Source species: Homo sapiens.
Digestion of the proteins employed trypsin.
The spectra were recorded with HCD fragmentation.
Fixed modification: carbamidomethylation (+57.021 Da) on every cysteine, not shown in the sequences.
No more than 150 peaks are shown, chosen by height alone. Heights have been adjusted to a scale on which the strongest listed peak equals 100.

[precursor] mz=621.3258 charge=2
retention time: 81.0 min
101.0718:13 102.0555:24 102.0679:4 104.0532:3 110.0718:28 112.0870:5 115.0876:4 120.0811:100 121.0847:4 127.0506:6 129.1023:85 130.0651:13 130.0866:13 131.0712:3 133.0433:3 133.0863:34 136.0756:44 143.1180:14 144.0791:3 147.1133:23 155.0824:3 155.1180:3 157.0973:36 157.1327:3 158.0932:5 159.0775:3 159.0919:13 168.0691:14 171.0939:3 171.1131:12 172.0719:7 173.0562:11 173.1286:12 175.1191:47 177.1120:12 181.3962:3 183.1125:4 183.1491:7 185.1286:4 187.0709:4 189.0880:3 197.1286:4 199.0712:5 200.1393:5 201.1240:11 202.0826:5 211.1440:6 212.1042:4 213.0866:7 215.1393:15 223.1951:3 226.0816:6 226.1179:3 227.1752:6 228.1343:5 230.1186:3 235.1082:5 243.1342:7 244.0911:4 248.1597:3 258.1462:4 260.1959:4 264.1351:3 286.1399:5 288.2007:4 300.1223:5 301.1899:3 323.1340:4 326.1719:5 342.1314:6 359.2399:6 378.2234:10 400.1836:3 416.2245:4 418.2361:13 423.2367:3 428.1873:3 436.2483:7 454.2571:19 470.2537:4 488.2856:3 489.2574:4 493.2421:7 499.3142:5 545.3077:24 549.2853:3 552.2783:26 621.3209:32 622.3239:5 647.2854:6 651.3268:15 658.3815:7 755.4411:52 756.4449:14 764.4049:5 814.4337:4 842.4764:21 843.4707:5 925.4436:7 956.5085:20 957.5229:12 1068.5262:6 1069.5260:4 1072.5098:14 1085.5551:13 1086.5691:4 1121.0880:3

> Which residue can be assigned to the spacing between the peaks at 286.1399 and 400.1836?
Gap: 114.0437 | Match: asparagine (N) | Residue mass: 114.0429

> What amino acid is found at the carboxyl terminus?
Arginine, i.e. R.

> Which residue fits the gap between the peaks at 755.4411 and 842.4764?
The step is 87.0353; serine (S) has residue mass 87.0320 and matches it.

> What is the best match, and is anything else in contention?
[Carbamyl]-LENSPLGEALR (confidence 99%)

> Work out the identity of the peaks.
* 129.1023 = a1
* 755.4411 = y7
* 175.1191 = y1
* 157.0973 = b1
* 102.0555 = Imm-E
* 545.3077 = y5
* 842.4764 = y8
* 956.5085 = y9
* 756.4449 = y7 isotope
* 1085.5551 = y10
* 378.2234 = y7++
* 658.3815 = y6
* 1068.5262 = y10-NH3
* 359.2399 = y3
* 286.1399 = b2
* 158.0932 = y1-NH3
* 112.0870 = Imm-R-NH3
* 288.2007 = y2
* 1069.5260 = y10-NH3 isotope
* 258.1462 = a2
* 470.2537 = y9-NH3++
* 400.1836 = b3
* 488.2856 = y4